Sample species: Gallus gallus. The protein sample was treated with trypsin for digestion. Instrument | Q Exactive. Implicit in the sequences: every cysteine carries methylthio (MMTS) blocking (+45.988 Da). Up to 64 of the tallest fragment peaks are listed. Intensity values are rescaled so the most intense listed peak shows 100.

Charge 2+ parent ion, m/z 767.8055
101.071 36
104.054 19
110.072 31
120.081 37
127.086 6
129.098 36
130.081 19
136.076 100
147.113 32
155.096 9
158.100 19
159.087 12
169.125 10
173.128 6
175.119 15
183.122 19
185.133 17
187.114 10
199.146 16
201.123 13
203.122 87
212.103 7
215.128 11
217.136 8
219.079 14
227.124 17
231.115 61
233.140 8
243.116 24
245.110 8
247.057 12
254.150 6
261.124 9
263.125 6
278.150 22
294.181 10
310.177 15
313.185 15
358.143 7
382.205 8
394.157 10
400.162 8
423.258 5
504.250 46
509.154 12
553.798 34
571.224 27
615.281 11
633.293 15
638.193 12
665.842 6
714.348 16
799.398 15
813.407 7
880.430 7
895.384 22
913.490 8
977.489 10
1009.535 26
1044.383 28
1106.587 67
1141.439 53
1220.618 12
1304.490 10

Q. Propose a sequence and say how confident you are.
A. MVYPCFDEPEMK [high, 99%]

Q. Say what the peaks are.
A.
y1: 147.113
y2: 278.150
y4: 504.250
y5: 633.293
y7: 895.384
y8: 1044.383
y9: 1141.439
y9^2: 571.224
y10: 1304.490
b2: 231.115
y2-17: 261.124
y5-18: 615.281
a2: 203.122
int. PC: 247.057
int. PEM: 358.143
int. PCFD: 509.154
int. PCFDE: 638.193
imm. M: 104.054
imm. F: 120.081
imm. Y: 136.076

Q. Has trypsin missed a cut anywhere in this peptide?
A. No, none.

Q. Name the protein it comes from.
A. Aminopeptidase (LVRN, A0A8V0Y1W6), residues 211 to 222.

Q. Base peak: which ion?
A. That's imm. Y at m/z 136.076, in other words the immonium ion of tyrosine.